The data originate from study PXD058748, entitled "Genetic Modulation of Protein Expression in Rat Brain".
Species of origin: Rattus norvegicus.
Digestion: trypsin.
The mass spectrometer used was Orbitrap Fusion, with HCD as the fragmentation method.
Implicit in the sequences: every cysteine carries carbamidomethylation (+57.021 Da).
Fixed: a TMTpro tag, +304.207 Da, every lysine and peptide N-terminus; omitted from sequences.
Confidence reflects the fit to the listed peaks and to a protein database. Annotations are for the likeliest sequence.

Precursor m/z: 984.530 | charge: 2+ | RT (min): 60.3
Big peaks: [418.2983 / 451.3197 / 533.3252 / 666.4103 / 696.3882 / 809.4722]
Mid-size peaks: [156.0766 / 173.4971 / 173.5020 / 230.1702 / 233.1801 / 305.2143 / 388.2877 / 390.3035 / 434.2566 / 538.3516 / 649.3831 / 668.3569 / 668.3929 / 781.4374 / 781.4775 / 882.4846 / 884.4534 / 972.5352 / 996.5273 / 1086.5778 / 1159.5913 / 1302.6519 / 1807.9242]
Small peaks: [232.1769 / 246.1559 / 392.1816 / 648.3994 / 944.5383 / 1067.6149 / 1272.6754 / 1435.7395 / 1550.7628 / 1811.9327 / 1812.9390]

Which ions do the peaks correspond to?
tag ion at 305.2143 | a1 at 390.3035 | int. DYI at 392.1816 | b1 at 418.2983 | y1 at 451.3197 | b2 at 533.3252 | y2 at 538.3516 | y3-H2O at 648.3994 | y3-NH3 at 649.3831 | y3 at 666.4103 | a3 at 668.3929 | b3 at 696.3882 | y4 at 781.4374 | a4 at 781.4775 | b4 at 809.4722 | y5 at 882.4846 | a5 at 944.5383 | b5 at 972.5352 | y6 at 996.5273 | b6 at 1086.5778 | y7 at 1159.5913 | y8 at 1272.6754 | b8 at 1302.6519 | y9 at 1435.7395 | y10 at 1550.7628

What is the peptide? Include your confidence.
IDYIYNTDQSK
Match confidence: 0.99

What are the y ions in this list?
y1, y2, y3, y4, y5, y6, y7, y8, y9 and y10.

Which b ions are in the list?
b1, b2, b3, b4, b5, b6 and b8.

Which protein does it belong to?
Adhesion G protein-coupled receptor L3 (Adgrl3, Q9Z173), residues 407 to 417 (other genes whose proteins hold it: 1).

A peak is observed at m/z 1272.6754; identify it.
The annotation at m/z 1272.6754 is y8, which stands for the last 8 residues (IYNTDQSK), charge 1+.